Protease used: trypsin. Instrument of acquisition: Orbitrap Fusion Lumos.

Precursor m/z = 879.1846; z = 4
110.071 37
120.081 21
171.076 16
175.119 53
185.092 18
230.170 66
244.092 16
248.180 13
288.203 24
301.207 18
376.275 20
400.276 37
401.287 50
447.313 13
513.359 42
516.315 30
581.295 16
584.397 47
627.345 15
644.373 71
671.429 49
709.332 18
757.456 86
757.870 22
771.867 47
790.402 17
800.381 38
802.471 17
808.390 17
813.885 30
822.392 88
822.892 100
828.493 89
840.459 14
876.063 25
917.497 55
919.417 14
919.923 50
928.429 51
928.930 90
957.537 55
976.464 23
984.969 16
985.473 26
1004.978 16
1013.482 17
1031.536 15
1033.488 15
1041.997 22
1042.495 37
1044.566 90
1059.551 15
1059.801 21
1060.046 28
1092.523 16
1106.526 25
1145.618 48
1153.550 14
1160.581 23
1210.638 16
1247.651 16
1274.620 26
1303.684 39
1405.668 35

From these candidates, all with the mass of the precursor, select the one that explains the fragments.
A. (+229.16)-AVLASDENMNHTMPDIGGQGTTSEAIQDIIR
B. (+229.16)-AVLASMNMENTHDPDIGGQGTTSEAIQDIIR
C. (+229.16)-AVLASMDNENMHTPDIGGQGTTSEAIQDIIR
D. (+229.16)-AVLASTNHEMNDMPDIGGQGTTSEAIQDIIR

C, (+229.16)-AVLASMDNENMHTPDIGGQGTTSEAIQDIIR. Matching the b and y ions to the spectrum gives 23 for A, 22 for B, 28 for C and 21 for D.

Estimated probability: 99%
Ion assignments: 175.119 [y1+]; 288.203 [y2+]; 401.287 [y3+]; 516.315 [y4+]; 644.373 [y5+]; 757.456 [y6+]; 828.493 [y7+]; 957.537 [y8+]; 1044.566 [y9+]; 1145.618 [y10+]; 1303.684 [y12+]; 301.207 [b1+]; 400.276 [b2+]; 513.359 [b3+]; 584.397 [b4+]; 671.429 [b5+]; 802.471 [b6+]; 917.497 [b7+]; 1031.536 [b8+]; 1160.581 [b9+]; 1274.620 [b10+]; 1405.668 [b11+]; 771.867 [b12++]; 822.392 [b13++]; 928.429 [b15++]; 984.969 [b16++]; 1013.482 [b17++]; 1041.997 [b18++]; 627.345 [y5-NH3+]; 919.417 [b15-H2O++]; 919.923 [b15-NH3++]; 976.464 [b16-NH3++]; 1004.978 [b17-NH3++]; 1033.488 [b18-NH3++]; 244.092 [NE internal]; 110.071 [imm(H)]; 230.170 [intact tag]; 822.892 [b13++ M+1]; 928.930 [b15++ M+1]; 985.473 [b16++ M+1]; 1042.495 [b18++ M+1]